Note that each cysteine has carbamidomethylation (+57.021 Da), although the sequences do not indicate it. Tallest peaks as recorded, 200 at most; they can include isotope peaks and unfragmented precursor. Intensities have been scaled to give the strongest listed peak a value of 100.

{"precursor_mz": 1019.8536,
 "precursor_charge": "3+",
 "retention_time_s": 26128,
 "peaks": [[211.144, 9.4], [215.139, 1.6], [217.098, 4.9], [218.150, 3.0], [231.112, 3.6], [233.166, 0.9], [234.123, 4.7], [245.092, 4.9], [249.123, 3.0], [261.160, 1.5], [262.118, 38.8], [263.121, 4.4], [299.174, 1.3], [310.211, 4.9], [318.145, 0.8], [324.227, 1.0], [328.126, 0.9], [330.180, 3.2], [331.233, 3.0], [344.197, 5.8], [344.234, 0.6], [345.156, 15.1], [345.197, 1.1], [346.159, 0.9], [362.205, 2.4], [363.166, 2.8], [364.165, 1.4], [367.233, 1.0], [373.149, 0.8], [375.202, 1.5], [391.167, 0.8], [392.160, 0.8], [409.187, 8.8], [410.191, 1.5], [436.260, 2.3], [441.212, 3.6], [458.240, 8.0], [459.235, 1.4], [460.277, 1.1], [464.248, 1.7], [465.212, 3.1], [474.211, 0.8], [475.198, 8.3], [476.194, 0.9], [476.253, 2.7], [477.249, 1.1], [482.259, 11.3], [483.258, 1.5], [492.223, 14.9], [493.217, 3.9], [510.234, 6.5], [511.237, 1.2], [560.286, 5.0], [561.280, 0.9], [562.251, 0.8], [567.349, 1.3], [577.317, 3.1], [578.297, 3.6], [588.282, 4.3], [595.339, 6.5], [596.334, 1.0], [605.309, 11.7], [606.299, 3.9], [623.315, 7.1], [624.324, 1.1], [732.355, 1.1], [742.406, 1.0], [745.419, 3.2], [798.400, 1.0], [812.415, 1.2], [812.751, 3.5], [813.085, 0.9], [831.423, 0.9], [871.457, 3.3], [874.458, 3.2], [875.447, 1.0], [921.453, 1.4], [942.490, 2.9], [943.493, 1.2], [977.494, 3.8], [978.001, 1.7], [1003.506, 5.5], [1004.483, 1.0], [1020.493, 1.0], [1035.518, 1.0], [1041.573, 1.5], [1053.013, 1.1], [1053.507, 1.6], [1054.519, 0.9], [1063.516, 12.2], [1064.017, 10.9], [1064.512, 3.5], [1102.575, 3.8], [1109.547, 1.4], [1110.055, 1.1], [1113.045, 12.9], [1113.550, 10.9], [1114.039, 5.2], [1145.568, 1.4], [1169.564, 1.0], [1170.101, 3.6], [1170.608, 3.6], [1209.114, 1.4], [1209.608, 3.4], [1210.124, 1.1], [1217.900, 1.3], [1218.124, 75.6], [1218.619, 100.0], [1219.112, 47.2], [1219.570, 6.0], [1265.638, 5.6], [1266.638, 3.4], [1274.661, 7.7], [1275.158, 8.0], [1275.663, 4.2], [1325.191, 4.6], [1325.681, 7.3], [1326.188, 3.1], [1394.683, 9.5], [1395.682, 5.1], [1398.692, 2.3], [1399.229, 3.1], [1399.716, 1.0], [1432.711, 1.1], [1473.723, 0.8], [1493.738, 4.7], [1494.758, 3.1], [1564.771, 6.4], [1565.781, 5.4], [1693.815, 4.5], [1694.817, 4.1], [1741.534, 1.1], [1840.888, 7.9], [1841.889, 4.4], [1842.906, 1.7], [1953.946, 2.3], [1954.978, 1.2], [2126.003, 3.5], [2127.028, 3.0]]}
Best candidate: FNFTLPIVGDIFEAVEYVEEREEIAK (confidence 0.99)
Monoisotopic mass: 3056.5383 Da; Precursor mass error: +0.2 ppm; Cleavages seen: 19 of 25; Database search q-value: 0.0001; Order taken from the database: F1-N2, P6-I7, G9-D10, A14-V15, R21-E22, A25-K26
Assigned peaks: 1218.619 [y21++ M+1], 1218.124 [y21++], 1219.112 [y21++ M+2], 262.118 [b2], 345.156 [int NFT-H2O], 492.223 [b4-H2O], 1113.045 [y19++], 1063.516 [y18++], 605.309 [b5-H2O], 482.259 [int PIVGD], 1113.550 [y19++ M+1], 1064.017 [y18++ M+1], 1394.683 [y11], 211.144 [int LP], 409.187 [b3], 1275.158 [y22++ M+1], 1840.888 [y15], 1274.661 [y22++], 623.315 [b5], 510.234 [b4], 1564.771 [y13], 344.197 [int FTL-H2O], 1265.638 [y10], 1003.506 [y8], 1565.781 [y13 M+1], 1395.682 [y11 M+1], 310.211 [int PIV], 245.092 [b2-NH3], 1493.738 [b13], 234.123 [a2], 1325.191 [y23++], 1693.815 [y14], 1841.889 [y15 M+1], 263.121 [b2 M+1], 1275.663 [y22++ M+2], 1694.817 [y14 M+1], 606.299 [b5-NH3], 493.217 [b4-NH3], 977.494 [y16++], 1102.575 [y9], 231.112 [int FT-H2O], 2126.003 [y18], 1064.512 [y18++ M+2], 1209.608 [y21-NH3++], 1266.638 [y10 M+1], 874.458 [y7], 745.419 [y6], 218.150 [y2], 249.123 [int FT], 331.233 [y3], 363.166 [int NFT], 362.205 [int FTL], 1398.692 [y24++], 1953.946 [y16], 1842.906 [y15 M+2], 978.001 [y16++ M+1], 215.139 [int TL], 410.191 [b3 M+1], 483.258 [int PIVGD M+1], 261.160 [int IF], 1209.114 [y21-H2O++], 511.237 [b4 M+1], 345.197 [int FTL-H2O M+1], 624.324 [b5 M+1], 460.277 [y4], 367.233 [int PIVG], 324.227 [int LPI], 346.159 [int NFT-H2O M+1], 233.166 [int IF-CO], 392.160 [b3-NH3]

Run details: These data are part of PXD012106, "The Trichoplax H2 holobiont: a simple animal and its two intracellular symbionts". Source organism: Trichoplax sp. H2. Protease for the digest: trypsin. These are HCD spectra acquired on Q Exactive.